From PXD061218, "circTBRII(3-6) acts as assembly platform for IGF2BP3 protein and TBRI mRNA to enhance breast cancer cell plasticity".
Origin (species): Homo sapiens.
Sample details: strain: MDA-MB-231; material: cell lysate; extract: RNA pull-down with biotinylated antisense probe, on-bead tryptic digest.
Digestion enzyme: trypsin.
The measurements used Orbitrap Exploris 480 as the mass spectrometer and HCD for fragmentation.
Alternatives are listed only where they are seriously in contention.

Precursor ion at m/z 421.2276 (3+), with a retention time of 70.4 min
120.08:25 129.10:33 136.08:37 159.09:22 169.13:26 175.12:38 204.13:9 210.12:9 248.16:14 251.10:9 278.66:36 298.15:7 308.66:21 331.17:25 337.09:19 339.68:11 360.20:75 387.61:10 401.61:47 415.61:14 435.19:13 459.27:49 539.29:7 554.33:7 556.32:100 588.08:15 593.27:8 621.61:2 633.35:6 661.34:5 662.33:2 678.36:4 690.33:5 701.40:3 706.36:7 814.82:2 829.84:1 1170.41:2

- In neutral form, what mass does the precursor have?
  The m/z less the proton mass (1.00728), all multiplied by 3, is 1260.661 Da.

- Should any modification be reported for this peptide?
  No, none to report.

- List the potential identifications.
  WKDYLPVGQR
Assignment confidence: secure
Next best: n/a

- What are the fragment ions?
  - 136.08: Y immonium
- 159.09: W immonium
- 175.12: y1
- 278.66: y5++
- 298.15: b2-NH3
- 360.20: y3
- 459.27: y4
- 539.29: y5-NH3
- 556.32: y5
- 593.27: b4
- 678.36: a5
- 706.36: b5

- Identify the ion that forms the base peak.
  m/z 556.32: y5, the last 5 residues (PVGQR), charge 1+.

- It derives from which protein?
  RNA/RNP complex-1-interacting phosphatase (DUSP11, O75319), residues 35 to 44.